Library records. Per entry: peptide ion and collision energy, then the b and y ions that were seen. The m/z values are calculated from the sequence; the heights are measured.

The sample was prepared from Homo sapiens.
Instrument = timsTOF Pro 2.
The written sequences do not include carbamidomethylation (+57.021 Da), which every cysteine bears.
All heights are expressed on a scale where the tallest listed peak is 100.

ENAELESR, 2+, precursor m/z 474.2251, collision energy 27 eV
244.093|15 b2;
262.151|16 y2;
391.194|44 y3;
504.278|100 y4;
633.320|62 y5;
704.357|35 y6;
818.400|21 y7

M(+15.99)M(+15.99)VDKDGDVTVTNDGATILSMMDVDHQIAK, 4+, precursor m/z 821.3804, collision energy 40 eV
295.078|43 b2;
462.676|53 b8 2+;
562.734|83 b10 2+;
594.281|65 y10 2+;
596.352|45 y5;
637.797|100 y11 2+;
662.792|84 b12 2+;
752.295|38 b6;
810.447|40 y7;
922.948|31 y17 2+;
924.344|11 b8;
925.474|26 y8;
979.969|78 y18 2+;
1023.412|51 b9;
1030.493|63 y19 2+;
1056.514|32 y9;
1080.027|83 y20 2+;
1114.000|46 b21 2+;
1124.460|24 b10;
1130.551|51 y21 2+;
1187.555|29 y10;
1223.528|18 b11;
1274.587|32 y11

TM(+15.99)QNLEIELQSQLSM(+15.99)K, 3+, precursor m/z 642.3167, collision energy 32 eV
249.090|50 b2;
377.149|53 b3;
381.180|47 y3;
491.192|60 b4;
494.264|62 y4;
540.274|28 y9 2+;
604.276|100 b5;
622.323|33 y5;
709.355|44 y6;
733.319|55 b6;
837.413|43 y7;
846.403|69 b7;
950.498|82 y8;
975.445|47 b8;
1079.540|45 y9;
1088.529|38 b9

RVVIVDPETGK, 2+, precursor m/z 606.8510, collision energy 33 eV
305.182|41 y3;
434.225|50 y4;
531.277|50 y5;
567.398|25 b5;
646.304|64 y6;
682.425|100 b6;
745.373|53 y7;
858.457|31 y8;
908.520|27 b8;
1009.568|35 b9;
1056.594|23 y10

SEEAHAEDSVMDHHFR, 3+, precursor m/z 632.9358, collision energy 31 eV
298.656|53 y4 2+;
322.187|49 y2;
346.124|36 b3;
356.170|56 y5 2+;
421.690|83 y6 2+;
459.246|43 y3;
478.683|68 b9 2+;
514.740|100 y8 2+;
554.221|38 b5;
572.254|54 y9 2+;
596.305|42 y4;
625.258|52 b6;
636.775|62 y10 2+;
672.294|36 y11 2+;
711.332|47 y5;
740.823|56 y12 2+;
754.300|30 b7;
776.341|44 y13 2+;
840.863|38 y14 2+;
842.373|66 y6;
861.844|38 b15 2+;
869.327|42 b8;
941.441|8 y7;
956.359|20 b9;
1028.473|43 y8;
1055.428|21 b10;
1301.495|29 b12;
1343.580|36 y11